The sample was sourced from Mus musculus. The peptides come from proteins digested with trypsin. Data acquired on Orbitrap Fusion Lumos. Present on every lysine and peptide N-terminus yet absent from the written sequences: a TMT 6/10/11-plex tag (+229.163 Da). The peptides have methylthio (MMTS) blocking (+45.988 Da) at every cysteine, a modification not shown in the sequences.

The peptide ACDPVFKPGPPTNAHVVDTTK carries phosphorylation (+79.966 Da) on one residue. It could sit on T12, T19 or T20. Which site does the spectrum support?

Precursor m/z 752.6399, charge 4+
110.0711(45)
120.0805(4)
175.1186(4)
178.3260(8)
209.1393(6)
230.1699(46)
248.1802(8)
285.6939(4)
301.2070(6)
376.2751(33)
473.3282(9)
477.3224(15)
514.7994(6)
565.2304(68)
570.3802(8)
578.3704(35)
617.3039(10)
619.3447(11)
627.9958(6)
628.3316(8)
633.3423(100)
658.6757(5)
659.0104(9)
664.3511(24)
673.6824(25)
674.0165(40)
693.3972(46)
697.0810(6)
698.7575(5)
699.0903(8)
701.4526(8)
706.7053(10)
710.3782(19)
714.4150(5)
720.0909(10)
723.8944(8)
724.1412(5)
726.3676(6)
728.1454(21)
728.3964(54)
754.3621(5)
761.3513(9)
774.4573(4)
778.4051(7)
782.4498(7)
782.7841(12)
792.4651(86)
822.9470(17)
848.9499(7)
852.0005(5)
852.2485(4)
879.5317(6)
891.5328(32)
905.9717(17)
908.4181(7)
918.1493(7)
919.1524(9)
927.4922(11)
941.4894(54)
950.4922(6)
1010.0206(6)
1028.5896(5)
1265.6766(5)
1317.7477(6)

The ions y3+ at 578.3704, y4+ at 693.3972 and y5+ at 792.4651 fit T12 and not T19. Putting the modification on T12 matches y3+ at 578.3704, y4+ at 693.3972 and y5+ at 792.4651; putting it on T20 does not. The site is T12, that is, ACDPVFKPGPPT(+79.97)NAHVVDTTK.

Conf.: secure, 99%
What each peak is: y1+ +K 376.2751, y2+ +T 477.3224, y3+ +T 578.3704, y4+ +D 693.3972, y5+ +V 792.4651, y6+ +V 891.5328, y7+ +H 1028.5896, y7++ 514.7994, b1+ +A 301.2070, b3+ +CD 565.2304, b5+ +PV 761.3513, b6+ +F 908.4181, b7+ +K 1265.6766, b7++ 633.3423, b9++ +PG 710.3782, y5-H2O+ 774.4573, y14-H3PO4++ 822.9470, b12-H3PO4++ 848.9499, b13-H3PO4++ 905.9717, b14-H3PO4++ 941.4894, b15-H3PO4++ 1010.0206, parent-H3PO4++++ 728.1454, internal PVFK 701.4526, H immonium 110.0711, F immonium 120.0805, cleaved tag 230.1699, parent-H3PO4++++ M+1 728.3964